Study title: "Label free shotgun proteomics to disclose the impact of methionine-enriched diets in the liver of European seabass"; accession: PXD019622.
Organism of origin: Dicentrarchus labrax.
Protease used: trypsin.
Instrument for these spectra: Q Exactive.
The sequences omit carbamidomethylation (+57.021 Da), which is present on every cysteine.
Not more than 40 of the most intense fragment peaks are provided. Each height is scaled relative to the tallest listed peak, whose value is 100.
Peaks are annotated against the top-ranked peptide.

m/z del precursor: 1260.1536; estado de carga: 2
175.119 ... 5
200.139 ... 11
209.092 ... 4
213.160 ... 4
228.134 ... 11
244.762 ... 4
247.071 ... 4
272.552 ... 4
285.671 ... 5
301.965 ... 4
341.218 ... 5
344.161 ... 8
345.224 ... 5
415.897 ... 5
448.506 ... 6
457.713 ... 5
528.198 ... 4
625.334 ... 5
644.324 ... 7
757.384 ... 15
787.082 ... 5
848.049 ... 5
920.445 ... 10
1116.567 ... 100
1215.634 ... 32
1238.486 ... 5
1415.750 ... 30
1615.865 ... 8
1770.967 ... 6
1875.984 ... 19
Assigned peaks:
175.119: y1 +R
345.224: y3 +GL
757.384: y7
920.445: y8 +Y
1116.567: y10 +PV
1215.634: y11 +V
1415.750: y13 +TV
1615.865: y15 +TV
1875.984: y17 +PY
228.134: b2 +NL
341.218: b3 +L
644.324: b6 +SDT
200.139: a2
Peptide matches: {"NLLSDTPYTVTVVPVYPEGEGLR": "99%"}
Mods: none | Monoisotopic mass: 2518.2955 Da | Share of listed intensity explained: 75% | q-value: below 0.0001 | Taxon: Dicentrarchus labrax | Precursor neutral mass: 2518.293 Da